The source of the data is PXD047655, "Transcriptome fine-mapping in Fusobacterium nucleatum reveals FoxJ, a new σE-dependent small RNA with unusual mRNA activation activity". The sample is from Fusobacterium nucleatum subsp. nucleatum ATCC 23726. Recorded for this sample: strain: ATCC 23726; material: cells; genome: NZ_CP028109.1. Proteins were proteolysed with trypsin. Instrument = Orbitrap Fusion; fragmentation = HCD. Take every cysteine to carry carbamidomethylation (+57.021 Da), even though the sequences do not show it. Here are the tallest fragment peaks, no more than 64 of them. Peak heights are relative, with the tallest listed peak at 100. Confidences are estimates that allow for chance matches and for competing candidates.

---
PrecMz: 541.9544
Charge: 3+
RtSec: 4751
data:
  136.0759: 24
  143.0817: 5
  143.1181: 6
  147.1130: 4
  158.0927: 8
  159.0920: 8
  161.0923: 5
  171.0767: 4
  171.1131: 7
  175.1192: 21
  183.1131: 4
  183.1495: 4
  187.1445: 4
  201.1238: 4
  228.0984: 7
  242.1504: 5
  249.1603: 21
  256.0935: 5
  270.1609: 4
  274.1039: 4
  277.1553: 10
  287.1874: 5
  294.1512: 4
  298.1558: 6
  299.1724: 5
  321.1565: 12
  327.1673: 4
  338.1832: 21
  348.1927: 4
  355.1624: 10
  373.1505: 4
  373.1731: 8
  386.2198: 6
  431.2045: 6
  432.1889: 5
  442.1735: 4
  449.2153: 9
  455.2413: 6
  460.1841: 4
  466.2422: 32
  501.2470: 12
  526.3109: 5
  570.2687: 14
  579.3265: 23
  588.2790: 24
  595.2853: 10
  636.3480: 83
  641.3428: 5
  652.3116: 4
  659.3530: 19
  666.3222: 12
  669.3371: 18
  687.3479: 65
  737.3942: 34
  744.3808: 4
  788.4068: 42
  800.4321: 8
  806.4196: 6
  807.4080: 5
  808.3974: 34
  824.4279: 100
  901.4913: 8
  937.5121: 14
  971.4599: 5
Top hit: KWADSVISTGLQYR, secure
Calculated mass: 1622.8417 Da
Error: -0.2 ppm
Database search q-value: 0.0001
Source protein: Autotransporter beta-domain protein (HMPREF0397_2106, D5RFX1)
Neutral mass: 1622.841 Da
Annotation:
136.0759 → Imm-Y
143.1181 → internal GL-CO
158.0927 → b2 2+
159.0920 → Imm-W
171.1131 → internal GL
175.1192 → y1
183.1131 → internal IS-H2O
201.1238 → internal IS
242.1504 → internal LQ
256.0935 → internal ADS-H2O
274.1039 → internal ADS
287.1874 → a2
298.1558 → b2-NH3
299.1724 → internal GLQ
321.1565 → y2-NH3
338.1832 → y2
373.1505 → internal WAD
373.1731 → internal ADSV
386.2198 → b3
449.2153 → y3-NH3
460.1841 → internal WADS
466.2422 → y3
501.2470 → b4
570.2687 → b5-H2O
579.3265 → y4
588.2790 → b5
636.3480 → y5
659.3530 → a6
669.3371 → b6-H2O
687.3479 → b6
737.3942 → y6
800.4321 → b7
806.4196 → y7-H2O
807.4080 → y7-NH3
824.4279 → y7
937.5121 → y8